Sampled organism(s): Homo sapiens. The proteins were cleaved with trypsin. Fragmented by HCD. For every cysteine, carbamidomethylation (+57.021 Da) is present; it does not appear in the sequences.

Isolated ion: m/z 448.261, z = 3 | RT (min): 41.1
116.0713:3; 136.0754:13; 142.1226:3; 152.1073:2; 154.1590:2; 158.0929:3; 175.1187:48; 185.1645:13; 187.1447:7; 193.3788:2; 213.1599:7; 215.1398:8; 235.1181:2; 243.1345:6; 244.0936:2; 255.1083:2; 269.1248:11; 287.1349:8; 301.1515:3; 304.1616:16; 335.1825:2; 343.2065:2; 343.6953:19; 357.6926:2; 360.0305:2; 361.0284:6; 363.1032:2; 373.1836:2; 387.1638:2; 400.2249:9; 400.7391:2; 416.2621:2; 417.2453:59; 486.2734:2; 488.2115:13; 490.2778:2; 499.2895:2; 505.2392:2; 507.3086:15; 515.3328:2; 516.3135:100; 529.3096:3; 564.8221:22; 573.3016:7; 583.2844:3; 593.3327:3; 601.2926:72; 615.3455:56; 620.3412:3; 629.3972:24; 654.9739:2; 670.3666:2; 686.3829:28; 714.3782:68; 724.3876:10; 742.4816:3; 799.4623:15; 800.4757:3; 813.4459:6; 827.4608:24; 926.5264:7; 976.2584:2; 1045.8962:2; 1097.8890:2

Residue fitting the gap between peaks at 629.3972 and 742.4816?
gap=113.0844; residue=leucine or isoleucine (L/I); residue mass=113.0841

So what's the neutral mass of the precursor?
1341.761 Da. Working: subtract the proton mass 1.00728 from the m/z, then multiply by 3.

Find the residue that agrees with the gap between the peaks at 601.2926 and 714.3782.
The gap comes to 113.0856. The residue that fits is leucine or isoleucine (L/I), residue mass 113.0841.

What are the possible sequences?
LTDRDIIVLQ[Deamidated]R [0.99]

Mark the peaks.
158.09 [y1-NH3], 175.12 [y1], 185.16 [internal IV-CO], 187.14 [a2], 213.16 [internal IV], 215.14 [b2], 243.13 [internal LQ[Deamidated]], 287.13 [y2-NH3], 301.15 [b5²⁺], 304.16 [y2], 357.69 [b6²⁺], 373.18 [internal TDR], 387.16 [internal DRD], 417.25 [y3], 488.21 [internal TDRD], 499.29 [y4-NH3], 507.31 [y8²⁺], 516.31 [y4], 564.82 [y9²⁺], 573.30 [a5], 583.28 [b5-H2O], 601.29 [b5], 615.35 [y10²⁺], 629.40 [y5], 686.38 [a6], 714.38 [b6], 742.48 [y6], 799.46 [a7], 827.46 [b7], 926.53 [b8]

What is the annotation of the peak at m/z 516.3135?
The ion y4 accounts for m/z 516.3135: the last 4 residues (VLQR), charge 1+.

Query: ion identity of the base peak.
The peak at m/z 516.3135 is y4: the last 4 residues (VLQR), charge 1+.